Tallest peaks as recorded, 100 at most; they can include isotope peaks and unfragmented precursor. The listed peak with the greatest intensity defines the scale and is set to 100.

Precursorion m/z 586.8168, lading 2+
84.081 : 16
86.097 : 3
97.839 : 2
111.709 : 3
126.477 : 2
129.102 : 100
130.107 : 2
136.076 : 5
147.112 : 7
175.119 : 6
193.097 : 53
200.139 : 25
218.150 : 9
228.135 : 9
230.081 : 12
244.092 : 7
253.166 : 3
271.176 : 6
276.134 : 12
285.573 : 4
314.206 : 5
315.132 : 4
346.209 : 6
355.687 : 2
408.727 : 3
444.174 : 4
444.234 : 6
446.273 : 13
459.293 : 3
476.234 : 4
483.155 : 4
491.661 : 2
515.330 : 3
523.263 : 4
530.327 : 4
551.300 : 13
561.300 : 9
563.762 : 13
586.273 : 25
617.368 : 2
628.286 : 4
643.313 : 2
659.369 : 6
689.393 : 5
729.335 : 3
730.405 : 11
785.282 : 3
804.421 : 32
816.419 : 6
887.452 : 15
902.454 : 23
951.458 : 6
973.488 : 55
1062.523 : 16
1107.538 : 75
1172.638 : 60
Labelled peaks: {"84.081": "imm(K-NH3)", "86.097": "imm(L/I)", "129.102": "y1-H2O", "130.107": "y1-H2O 13C", "147.112": "y1", "200.139": "b2", "218.150": "y2", "253.166": "b3-H2O", "271.176": "b3", "346.209": "y3", "444.174": "int(AD[+57.0215]AE)", "459.293": "y4", "530.327": "y5", "551.300": "y10++", "643.313": "b6", "659.369": "y6", "730.405": "y7", "902.454": "y8", "973.488": "y9"}
Candidates:
  AKAD[+57.0215]AEALQAK	good
Mods: carbamidomethylation on D4
Formula: C49H85N15O18
Error: -0.6 ppm
Share of listed intensity explained: 41%
Bond coverage: 10 of 10
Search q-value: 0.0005
From protein: Protein involved in gliding motility SprD (SAMN05444388_108159, A0A1M5RII7)
Observed mass: 1171.619 Da
Order taken from the database: none

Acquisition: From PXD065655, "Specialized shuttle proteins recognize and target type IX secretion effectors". The origin of the sample is Flavobacterium johnsoniae. Recorded for this sample: strain: CJ1827 (streptomycin-resistant derivative of ATCC 17061); material: cell lysate; medium: Casitone Yeast Extract (CYE); extract: anti-GFP co-immunoprecipitation after DSSO cross-linking. Protease: trypsin. MS used: Q Exactive Plus. Where isotope peaks gave a fragment's charge, it was converted to its singly charged m/z.